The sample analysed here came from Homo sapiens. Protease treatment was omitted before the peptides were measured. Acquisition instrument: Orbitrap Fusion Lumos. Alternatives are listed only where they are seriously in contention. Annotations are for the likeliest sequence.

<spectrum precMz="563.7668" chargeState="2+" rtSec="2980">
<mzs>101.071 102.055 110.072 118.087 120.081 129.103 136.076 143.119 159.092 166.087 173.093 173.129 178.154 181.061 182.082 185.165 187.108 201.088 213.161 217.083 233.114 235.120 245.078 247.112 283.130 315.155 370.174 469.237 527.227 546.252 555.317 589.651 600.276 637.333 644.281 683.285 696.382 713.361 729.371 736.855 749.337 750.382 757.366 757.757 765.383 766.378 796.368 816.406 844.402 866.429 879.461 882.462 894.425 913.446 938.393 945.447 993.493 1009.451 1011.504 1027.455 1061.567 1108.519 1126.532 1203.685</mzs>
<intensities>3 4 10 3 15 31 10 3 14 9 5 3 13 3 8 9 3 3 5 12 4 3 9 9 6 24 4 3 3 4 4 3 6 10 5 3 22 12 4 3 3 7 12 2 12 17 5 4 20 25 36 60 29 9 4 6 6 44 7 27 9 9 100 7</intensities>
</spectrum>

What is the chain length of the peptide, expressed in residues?
Number of residues: 9.

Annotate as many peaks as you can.
118.087 is y1, 233.114 is y2, 370.174 is y3, 696.382 is y6, 882.462 is y7, 1011.504 is y8, 245.078 is b2, 644.281 is b5, 757.366 is b6, 894.425 is b7, 1009.451 is b8, 993.493 is y8-H2O, 217.083 is a2, 729.371 is a6, 866.429 is a7, 1126.532 is p, 102.055 is imm E, 110.072 is imm H, 159.092 is imm W

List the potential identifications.
* DEWGRLHDV, 0.99

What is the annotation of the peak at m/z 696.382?
The peak at m/z 696.382 comes from y6, that is, the last 6 residues (GRLHDV), charge 1+.

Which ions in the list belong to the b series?
b2, b5, b6, b7 and b8.

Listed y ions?
y1, y2, y3, y6, y7 and y8.